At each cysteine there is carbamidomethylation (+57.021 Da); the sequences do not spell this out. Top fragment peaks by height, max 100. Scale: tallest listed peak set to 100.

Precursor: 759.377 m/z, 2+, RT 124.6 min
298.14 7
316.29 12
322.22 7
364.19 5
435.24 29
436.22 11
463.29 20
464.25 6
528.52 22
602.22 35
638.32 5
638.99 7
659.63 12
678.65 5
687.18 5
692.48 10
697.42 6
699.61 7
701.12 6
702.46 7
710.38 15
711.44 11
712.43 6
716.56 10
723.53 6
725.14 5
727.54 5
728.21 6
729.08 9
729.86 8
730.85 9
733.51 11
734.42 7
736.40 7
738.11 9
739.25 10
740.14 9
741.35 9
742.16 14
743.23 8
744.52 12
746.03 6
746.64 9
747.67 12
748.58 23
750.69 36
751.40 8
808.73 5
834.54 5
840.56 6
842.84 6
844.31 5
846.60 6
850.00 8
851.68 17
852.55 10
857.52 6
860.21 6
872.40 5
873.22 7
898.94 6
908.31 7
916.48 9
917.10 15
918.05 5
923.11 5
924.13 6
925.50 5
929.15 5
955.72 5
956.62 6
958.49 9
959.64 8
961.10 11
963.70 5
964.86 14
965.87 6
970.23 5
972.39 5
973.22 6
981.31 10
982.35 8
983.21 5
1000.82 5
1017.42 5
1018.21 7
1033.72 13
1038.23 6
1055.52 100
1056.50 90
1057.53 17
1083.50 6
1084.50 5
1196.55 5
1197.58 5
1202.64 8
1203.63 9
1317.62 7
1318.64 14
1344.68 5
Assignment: VTDFPSCYLLFR [secure]
PTMs: only the fixed ones; Elemental formula: C71H104N16O19S; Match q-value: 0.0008; Protein: Sulfhydryl oxidase 1 (QSOX1, O00391); Order not fixed by the main ion series: V1-T2, S6-C7, Y8-L9, F11-R12
Interpreted peaks: 298.14 is b3-H2O | 316.29 is b3 | 322.22 is y2 | 435.24 is y3 | 436.22 is y3 13C | 463.29 is b4 | 464.25 is b4 13C | 528.52 is y8^2 | 602.22 is y9^2 | 659.63 is y10^2 | 711.44 is y5 | 712.43 is y5 13C | 750.69 is p-H2O^2 | 958.49 is y7 | 1055.52 is y8 | 1083.50 is b9 | 1084.50 is b9 13C | 1196.55 is b10 | 1202.64 is y9 | 1317.62 is y10

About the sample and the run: The sample derives from Homo sapiens. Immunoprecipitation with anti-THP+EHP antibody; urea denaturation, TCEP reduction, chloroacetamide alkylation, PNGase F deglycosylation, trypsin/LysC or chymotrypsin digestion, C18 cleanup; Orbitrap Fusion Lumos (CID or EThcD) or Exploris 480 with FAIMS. Sample details: method: Orbitrap Fusion Lumos, trypsin digest, CID. Proteolysis was carried out with trypsin. The technique used to fragment the peptides was CID. MS2 resolution: low (0.5 m/z tolerance).